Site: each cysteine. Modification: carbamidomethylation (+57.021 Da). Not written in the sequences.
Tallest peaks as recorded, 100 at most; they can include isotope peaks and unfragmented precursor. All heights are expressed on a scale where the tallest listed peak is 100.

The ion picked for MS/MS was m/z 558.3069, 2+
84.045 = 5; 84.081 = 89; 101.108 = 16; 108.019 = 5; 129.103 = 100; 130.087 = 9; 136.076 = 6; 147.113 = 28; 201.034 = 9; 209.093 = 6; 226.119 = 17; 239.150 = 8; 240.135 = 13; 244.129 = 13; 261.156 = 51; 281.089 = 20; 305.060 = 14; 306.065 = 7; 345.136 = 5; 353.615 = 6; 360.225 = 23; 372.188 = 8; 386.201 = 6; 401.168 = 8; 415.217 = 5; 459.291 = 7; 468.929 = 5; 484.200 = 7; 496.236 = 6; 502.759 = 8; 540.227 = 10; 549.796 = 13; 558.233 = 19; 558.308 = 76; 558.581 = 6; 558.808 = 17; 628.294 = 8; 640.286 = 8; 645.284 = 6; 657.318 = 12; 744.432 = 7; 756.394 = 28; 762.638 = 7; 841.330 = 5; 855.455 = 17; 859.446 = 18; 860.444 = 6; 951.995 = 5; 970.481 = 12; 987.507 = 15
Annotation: y1 (147.113), y2 (261.156), y3 (360.225), y4 (459.291), y7 (744.432), y8 (859.446), y9 (987.507), b3 (372.188), b6 (657.318), b7 (756.394), b8 (855.455), y1-H2O (129.103), y1-NH3 (130.087), y2-NH3 (244.129), y9-NH3 (970.481), b2-H2O (239.150), b2-NH3 (240.135), b4-NH3 (484.200), b6-NH3 (640.286), a1 (101.108), parent-NH3^2+ (549.796), parent^2+ (558.308), internal DEGV (401.168), imm. E-H2O (84.045), imm. K-NH3 (84.081), parent^2+ 13C (558.808), y8 13C (860.444)
Putative peptide: KQDEGVVVNK
P(correct): 0.99
Formula: C47H82N14O17
Error: +0.9 ppm
Matched intensity: 76%
Cleavages seen: 7 of 9
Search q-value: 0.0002
Precursor neutral mass: 1114.599 Da
Residues the ladder does not order: E4-V6

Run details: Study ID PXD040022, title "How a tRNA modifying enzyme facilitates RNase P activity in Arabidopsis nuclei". Biological source: Nicotiana benthamiana. The study examines protein partners of Arabidopsis nuclear RNase P and RNase Z, focusing on the tRNA methyltransferase TRM1A. Tagged Arabidopsis TRM1A (CFP-HA) was transiently expressed in Nicotiana benthamiana leaves, alone or together with FLAG-tagged nuclear RNase Z (TRZ3), and co-purifying proteins were identified by immunoprecipitation and mass spectrometry in triplicate. Conditions of this sample: material: leaves; extract: immunoprecipitation. Digestion enzyme: trypsin. Data acquired on Q Exactive.